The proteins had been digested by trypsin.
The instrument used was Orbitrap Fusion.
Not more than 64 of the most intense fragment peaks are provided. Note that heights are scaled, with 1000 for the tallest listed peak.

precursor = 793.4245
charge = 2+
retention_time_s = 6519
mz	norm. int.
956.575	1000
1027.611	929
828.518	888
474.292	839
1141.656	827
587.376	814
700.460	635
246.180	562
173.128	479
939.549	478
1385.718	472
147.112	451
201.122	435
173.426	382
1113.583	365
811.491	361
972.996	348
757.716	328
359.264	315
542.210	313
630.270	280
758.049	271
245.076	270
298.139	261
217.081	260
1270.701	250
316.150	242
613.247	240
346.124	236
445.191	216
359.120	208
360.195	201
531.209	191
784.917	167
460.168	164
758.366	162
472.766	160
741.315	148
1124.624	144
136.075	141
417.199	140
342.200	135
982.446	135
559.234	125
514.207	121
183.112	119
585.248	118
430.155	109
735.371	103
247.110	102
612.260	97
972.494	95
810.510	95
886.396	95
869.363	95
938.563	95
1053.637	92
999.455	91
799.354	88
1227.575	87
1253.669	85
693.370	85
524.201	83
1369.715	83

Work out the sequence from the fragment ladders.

The precursor ion (m/z 793.4245, charge 2+) has a neutral mass of 1584.834 Da.

y ions, from the C-terminus, starting at water plus a proton (19.018):
y1 147.112: +128.094 = K
y2 246.180: +99.068 = V
y3 359.264: +113.084 = L/I
y4 474.292: +115.028 = D
y5 587.376: +113.084 = L/I
y6 700.460: +113.084 = L/I
y7 828.518: +128.058 = Q
y8 956.575: +128.057 = Q
y9 1027.611: +71.036 = A
y10 1141.656: +114.045 = N
y11 1270.701: +129.045 = E
y12 1385.718: +115.017 = tentatively D
Interval from the last y ion to the full peptide (MH+): 200.12 = perhaps L/I + S, or T + V (order unknown)

b fragments, read from the N-terminus, starting with one proton (1.007):
b2 201.122: +200.115 = perhaps L/I + S, or T + V (order unknown)
b3 316.150: +115.028 = tentatively D
b4 445.191: +129.041 = E
b5 559.234: +114.043 = N
b6 630.270: +71.036 = A
b8 886.396: +256.126 = tentatively Q + Q
b ion 1227.575: +341.179 = a gap that this step does not resolve
Taking water and the last b ion from MH+ leaves 340.26 = a gap that this step does not resolve

Together the steps give [gap 200.115][gap 115.028]ENAQQLLDLVK, with each open stretch written as its mass. Each L may be isoleucine.

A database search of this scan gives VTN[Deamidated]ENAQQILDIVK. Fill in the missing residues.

VT accounts for the 200.115 gap (calc. 200.116).
N[Deamidated] accounts for the 115.028 gap (calc. 115.027).
Whole peptide: calculated 1584.836 Da, measured 1584.834.

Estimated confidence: confident
Ions assigned: 147.112 is y1 | 173.128 is a2 | 183.112 is b2-H2O | 201.122 is b2 | 217.081 is TN[Deamidated] internal | 245.076 is N[Deamidated]E internal | 246.180 is y2 | 298.139 is b3-H2O | 316.150 is b3 | 342.200 is ILD internal | 346.124 is TN[Deamidated]E internal | 359.120 is N[Deamidated]EN internal | 359.264 is y3 | 417.199 is a4 | 430.155 is N[Deamidated]ENA internal | 445.191 is b4 | 460.168 is TN[Deamidated]EN internal | 474.292 is y4 | 542.210 is b5-NH3 | 559.234 is b5 | 587.376 is y5 | 612.260 is b6-H2O | 613.247 is b6-NH3 | 630.270 is b6 | 693.370 is y12++ | 700.460 is y6 | 735.371 is y13-NH3++ | 784.917 is precursor-NH3++ | 810.510 is y7-H2O | 811.491 is y7-NH3 | 828.518 is y7 | 869.363 is b8-NH3 | 886.396 is b8 | 938.563 is y8-H2O | 939.549 is y8-NH3 | 956.575 is y8 | 982.446 is b9-NH3 | 1027.611 is y9 | 1124.624 is y10-NH3 | 1141.656 is y10 | 1227.575 is b11 | 1253.669 is y11-NH3 | 1270.701 is y11 | 1385.718 is y12